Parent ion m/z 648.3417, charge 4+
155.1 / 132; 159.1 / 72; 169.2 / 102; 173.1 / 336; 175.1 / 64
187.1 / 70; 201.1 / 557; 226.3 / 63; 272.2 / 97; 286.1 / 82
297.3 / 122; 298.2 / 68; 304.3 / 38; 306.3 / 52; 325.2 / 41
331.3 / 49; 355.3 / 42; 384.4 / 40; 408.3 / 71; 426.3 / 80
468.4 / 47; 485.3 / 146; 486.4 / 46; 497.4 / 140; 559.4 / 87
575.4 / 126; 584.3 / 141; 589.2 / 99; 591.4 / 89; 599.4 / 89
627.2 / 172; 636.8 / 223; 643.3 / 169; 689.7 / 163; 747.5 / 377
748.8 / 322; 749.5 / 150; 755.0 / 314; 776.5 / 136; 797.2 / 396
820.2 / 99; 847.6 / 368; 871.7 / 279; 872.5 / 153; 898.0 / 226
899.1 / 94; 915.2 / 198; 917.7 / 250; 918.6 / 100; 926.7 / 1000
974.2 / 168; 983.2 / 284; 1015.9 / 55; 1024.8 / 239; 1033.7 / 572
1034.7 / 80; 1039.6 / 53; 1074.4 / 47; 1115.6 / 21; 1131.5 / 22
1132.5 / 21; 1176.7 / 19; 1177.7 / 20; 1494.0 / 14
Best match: AEAGPVTLGTTVDTTHLENVSPRPK (0.99)
Formula: C111H184N32O39; Intensity explained: 61%; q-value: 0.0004; From protein: Actin filament-associated protein 1-like 2 (AFAP1L2, Q8N4X5); Organism: Homo sapiens; Measured neutral mass: 2589.338 Da; Order taken from the database: A1-E2, L8-G9, D13-T15, L17-V20, P22-K25
Peak assignments: 497.4 = y4 | 584.3 = y5 | 1039.6 = y9 | 1176.7 = y10 | 589.2 = y10^2 | 1494.0 = y13 | 747.5 = y13^2 | 797.2 = y14^2 | 847.6 = y15^2 | 599.4 = y16^3 | 983.2 = y18^2 | 1033.7 = y19^2 | 1131.5 = y21^2 | 755.0 = y21^3 | 201.1 = b2 | 272.2 = b3 | 426.3 = b5 | 776.5 = b16^2 | 226.3 = y2-18 | 917.7 = y17-18^2 | 974.2 = y18-18^2 | 1024.8 = y19-18^2 | 408.3 = b5-18 | 173.1 = a2 | 689.7 = y19^3 or y12^2 | 926.7 = y8 or y17^2

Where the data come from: The sample is from Homo sapiens. Interactome study of the invadopodia scaffold protein TKS5 (SH3PXD2A) in MDA-MB-231 breast cancer cells plated for 90 min on fibrillar type I collagen. Anti-GFP immunoprecipitates from cells stably expressing TKS5-GFP were compared with those from parental cells not expressing TKS5-GFP, in biological triplicate. The sample: strain: MDA-MB-231; material: cell lysate; treatment: plated on fibrillar type I collagen; time: 90 min on collagen; extract: anti-GFP immunoprecipitation (GFP-Trap), on-bead digest. Enzyme used for proteolysis: trypsin. The mass spectrometer used was Orbitrap Fusion, with HCD as the fragmentation method. MS2 resolution: low (0.5 m/z tolerance).